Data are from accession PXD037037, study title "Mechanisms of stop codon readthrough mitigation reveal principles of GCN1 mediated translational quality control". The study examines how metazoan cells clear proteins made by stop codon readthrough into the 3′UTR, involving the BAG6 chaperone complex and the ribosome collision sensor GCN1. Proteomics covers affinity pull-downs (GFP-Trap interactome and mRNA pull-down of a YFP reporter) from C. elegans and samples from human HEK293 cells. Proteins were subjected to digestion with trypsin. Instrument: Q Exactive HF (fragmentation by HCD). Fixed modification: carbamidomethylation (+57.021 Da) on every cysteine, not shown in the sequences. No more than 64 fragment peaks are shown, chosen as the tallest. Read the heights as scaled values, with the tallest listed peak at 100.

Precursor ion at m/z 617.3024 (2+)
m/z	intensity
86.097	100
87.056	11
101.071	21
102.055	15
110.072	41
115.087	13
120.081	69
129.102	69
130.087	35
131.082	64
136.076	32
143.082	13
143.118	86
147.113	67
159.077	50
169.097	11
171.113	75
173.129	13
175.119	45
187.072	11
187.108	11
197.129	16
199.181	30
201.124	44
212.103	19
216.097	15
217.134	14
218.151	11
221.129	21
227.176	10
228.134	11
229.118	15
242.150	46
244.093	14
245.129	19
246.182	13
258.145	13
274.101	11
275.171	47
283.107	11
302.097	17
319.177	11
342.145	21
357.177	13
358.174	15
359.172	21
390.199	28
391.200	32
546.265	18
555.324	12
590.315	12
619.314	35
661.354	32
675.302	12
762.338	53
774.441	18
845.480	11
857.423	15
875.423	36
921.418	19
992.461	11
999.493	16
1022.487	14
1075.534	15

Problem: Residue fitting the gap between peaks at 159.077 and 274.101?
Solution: The gap is 115.024, which matches aspartate (D), residue mass 115.027.

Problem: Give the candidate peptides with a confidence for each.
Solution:
1) SADDALANSLEK (98%)

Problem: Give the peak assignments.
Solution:
mz,ion
86.097,imm(L/I)
87.056,imm(N)
102.055,imm(E)
129.102,y1-H2O
130.087,y1-NH3
131.082,a2
147.113,y1
159.077,b2
258.145,y2-H2O
274.101,b3
302.097,int(ADD)
590.315,y5
661.354,y6
774.441,y7
845.480,y8
1075.534,y10

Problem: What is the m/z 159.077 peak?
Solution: The signal at m/z 159.077 corresponds to b2, namely the first 2 residues (SA), charge 1+.

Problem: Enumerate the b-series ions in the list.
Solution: b2 and b3.